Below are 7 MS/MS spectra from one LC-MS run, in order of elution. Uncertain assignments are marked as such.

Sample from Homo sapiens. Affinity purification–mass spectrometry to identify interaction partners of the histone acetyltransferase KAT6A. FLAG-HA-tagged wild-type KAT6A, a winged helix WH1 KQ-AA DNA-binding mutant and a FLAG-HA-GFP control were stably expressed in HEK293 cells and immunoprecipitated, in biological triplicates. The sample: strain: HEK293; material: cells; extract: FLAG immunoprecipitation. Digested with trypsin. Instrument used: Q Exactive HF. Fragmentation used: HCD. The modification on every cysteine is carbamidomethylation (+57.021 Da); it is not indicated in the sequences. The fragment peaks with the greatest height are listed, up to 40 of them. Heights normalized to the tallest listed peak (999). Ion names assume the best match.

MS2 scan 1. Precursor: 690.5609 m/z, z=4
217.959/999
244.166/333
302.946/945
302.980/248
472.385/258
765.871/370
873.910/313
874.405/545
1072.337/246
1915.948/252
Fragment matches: 244.166 = y2 +PK; 874.405 = y8; 765.871 = y14²⁺; 873.910 = y16²⁺ +SE
Assignment: HHYDSDEKSETRENGVTDDLDAPK picked at isotope +1
Match probability: 60%
Other contenders: something else (40%)

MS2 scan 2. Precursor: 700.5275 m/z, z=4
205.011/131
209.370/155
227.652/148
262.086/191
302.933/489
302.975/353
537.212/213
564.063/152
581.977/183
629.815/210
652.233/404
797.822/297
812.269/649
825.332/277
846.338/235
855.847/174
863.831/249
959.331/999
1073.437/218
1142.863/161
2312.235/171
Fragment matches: 537.212 = y4; 652.233 = y5 +D; 812.269 = y6 +C; 959.331 = y7 +F; 262.086 = b2 +TC; 797.822 = b14²⁺; 1073.437 = b18²⁺
Assignment: TCSSCRDQGKNADNMLFCDSCDR picked at isotope +2
Match probability: 85%
Other contenders: something else (15%)
Modified residues: only the fixed ones | Share of listed intensity explained: 49%

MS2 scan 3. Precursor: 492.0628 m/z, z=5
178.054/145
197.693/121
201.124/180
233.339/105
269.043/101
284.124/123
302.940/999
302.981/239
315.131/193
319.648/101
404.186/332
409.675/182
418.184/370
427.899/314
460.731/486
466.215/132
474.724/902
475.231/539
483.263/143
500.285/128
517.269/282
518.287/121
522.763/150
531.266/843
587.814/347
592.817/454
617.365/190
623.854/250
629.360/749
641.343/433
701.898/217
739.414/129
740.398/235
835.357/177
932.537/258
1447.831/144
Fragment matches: 629.360 = y5; 592.817 = y10²⁺; 641.343 = y11²⁺ +P; 427.899 = y11³⁺; 835.357 = b8; 418.184 = b8²⁺; 474.724 = b9²⁺ +L; 531.266 = b10²⁺ +L; 587.814 = b11²⁺ +L; 739.414 = y6-H2O; 740.398 = y6-NH3; 409.675 = b8-NH3²⁺; 466.215 = b9-NH3²⁺; 284.124 = int(PGE); 315.131 = int(GEQ)
Assignment: GNGHFQGHLLLPGEQIQPKQEK picked at isotope +1
Match probability: 90%
Other contenders: none found
Modified residues: none | Share of listed intensity explained: 52%

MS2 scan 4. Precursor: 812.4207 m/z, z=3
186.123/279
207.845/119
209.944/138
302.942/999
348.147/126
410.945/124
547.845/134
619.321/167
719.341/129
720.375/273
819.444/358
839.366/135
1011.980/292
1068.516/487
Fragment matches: 619.321 = y5; 720.375 = y6 +T; 819.444 = y7 +V; 1011.980 = y18²⁺; 1068.516 = y19²⁺ +I; 186.123 = int(GK)
Assignment: LGKIVDRIDNDGDGFVTTEELK picked at isotope +1
Match probability: 60%
Other contenders: something else (40%)

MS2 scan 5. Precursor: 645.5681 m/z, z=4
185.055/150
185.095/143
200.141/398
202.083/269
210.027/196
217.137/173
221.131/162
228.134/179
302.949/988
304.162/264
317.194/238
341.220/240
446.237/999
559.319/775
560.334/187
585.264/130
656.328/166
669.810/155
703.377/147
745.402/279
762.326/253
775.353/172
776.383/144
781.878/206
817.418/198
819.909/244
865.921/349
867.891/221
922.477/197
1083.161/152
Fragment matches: 317.194 = y3 +AAR; 446.237 = y4 +E; 559.319 = y5 +L; 745.402 = y6 +W; 228.134 = b2 +NL; 341.220 = b3 +I; 200.141 = a2; 656.328 = int(PKSEDV)
Assignment: NLIMKGTEMCPKSEDVWLEAAR picked at isotope +1
Match probability: 90%
Other contenders: none found
Modified residues: only the fixed ones | Share of listed intensity explained: 39%

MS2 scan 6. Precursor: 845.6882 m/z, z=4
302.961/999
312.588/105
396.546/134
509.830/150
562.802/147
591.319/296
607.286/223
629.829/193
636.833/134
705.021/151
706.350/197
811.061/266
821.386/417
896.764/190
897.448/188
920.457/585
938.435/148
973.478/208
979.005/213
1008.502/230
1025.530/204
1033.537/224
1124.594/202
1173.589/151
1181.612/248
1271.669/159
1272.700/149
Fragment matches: 607.286 = y5; 706.350 = y6 +V; 821.386 = y7 +D; 920.457 = y8 +V; 1033.537 = y9 +I; 629.829 = y11²⁺ +PQ; 1025.530 = b10; 1124.594 = b11 +V; 562.802 = b11²⁺; 1271.669 = b12 +F; 979.005 = b19²⁺; 1008.502 = b10-NH3
Assignment: DGRVTLGPTQVFLANKDSGYPQIVDVSNMQK picked at isotope +2
Match probability: 90%
Other contenders: none found
Modified residues: none | Share of listed intensity explained: 46%

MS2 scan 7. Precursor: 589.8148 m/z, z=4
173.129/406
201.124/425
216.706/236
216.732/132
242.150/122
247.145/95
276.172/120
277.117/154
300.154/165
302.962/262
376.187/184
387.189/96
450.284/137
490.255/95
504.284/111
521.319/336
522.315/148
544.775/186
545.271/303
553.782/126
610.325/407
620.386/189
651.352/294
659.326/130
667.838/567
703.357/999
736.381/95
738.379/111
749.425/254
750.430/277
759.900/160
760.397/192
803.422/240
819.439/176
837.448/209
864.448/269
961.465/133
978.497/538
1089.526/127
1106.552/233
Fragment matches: no assignments
Assignment: no confident match